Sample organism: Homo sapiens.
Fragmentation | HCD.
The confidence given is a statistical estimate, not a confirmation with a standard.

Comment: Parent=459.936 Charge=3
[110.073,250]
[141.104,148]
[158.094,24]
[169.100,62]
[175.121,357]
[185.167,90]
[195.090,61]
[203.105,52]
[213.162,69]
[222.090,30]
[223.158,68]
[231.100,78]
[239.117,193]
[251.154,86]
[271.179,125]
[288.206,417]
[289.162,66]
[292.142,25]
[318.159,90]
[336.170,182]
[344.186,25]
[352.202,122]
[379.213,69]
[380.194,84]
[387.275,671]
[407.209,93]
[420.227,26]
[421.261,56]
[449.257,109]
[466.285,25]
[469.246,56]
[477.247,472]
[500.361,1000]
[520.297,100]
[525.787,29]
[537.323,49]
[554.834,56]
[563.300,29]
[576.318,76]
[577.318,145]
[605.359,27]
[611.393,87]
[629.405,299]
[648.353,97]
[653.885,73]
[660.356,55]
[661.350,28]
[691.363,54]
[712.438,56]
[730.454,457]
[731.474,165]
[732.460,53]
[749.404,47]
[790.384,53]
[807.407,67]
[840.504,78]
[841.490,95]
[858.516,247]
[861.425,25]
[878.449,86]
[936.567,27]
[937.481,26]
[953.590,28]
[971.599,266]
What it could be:
- APTHLQTELVLR 99%
Formula: C61H104N18O18
Theoretical neutral mass: 1376.7776 Da
Intensity explained: 80%
Backbone bonds with an ion: 11 of 11
Taxon: Homo sapiens
Observed mass: 1376.786 Da
Order taken from the database: none
Ion assignments:
110.073  imm(H)
141.104  a2
158.094  y1-17
169.100  b2
175.121  y1
185.167  internal LV-28
203.105  internal TE-28
213.162  internal LV
223.158  internal HL-28
231.100  internal TE
239.117  internal TH
251.154  internal HL
271.179  y2-17
288.206  y2
318.159  internal PTH-18
336.170  internal PTH
344.186  internal TEL
352.202  internal THL
379.213  a4
387.275  y3
407.209  b4
449.257  internal PTHL
500.361  y4
520.297  b5
554.834  y9^2
577.318  internal PTHLQ
605.359  y10^2
611.393  y5-18
629.405  y5
648.353  b6
653.885  y11^2
712.438  y6-18
730.454  y6
749.404  b7
840.504  y7-18
841.490  y7-17
858.516  y7
861.425  b8-17
878.449  b8
953.590  y8-18
971.599  y8